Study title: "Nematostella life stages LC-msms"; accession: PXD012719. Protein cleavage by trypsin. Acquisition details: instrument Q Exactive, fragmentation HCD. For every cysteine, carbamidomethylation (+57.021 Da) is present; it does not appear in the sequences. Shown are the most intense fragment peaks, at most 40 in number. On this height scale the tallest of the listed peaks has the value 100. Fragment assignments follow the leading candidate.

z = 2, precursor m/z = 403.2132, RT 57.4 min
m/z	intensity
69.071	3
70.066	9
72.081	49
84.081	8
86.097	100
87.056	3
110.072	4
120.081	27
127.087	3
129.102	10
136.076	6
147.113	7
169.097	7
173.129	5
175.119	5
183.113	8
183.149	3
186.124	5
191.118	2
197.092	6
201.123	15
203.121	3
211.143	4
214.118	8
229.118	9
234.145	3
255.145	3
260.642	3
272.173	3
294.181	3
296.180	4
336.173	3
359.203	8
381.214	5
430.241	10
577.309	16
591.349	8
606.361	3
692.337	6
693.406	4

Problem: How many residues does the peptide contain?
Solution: Residues: 7.

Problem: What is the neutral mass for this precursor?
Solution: Neutral mass: 804.412 Da; formula: (m/z − 1.00728) × 2.

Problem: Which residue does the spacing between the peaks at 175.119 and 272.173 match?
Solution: The two peaks differ by 97.054; this matches proline (P), residue mass 97.053.

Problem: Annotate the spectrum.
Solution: 70.07 [imm. P] | 86.10 [imm. L/I] | 120.08 [imm. F] | 175.12 [y1] | 201.12 [a2] | 229.12 [b2] | 255.15 [y2-NH3] | 272.17 [y2] | 359.20 [y3] | 430.24 [y4] | 577.31 [y5] | 692.34 [y6]

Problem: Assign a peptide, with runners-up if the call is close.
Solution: LDFASPR
Estimated confidence: confident, 99%

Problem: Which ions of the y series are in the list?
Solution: y1, y2, y3, y4, y5 and y6.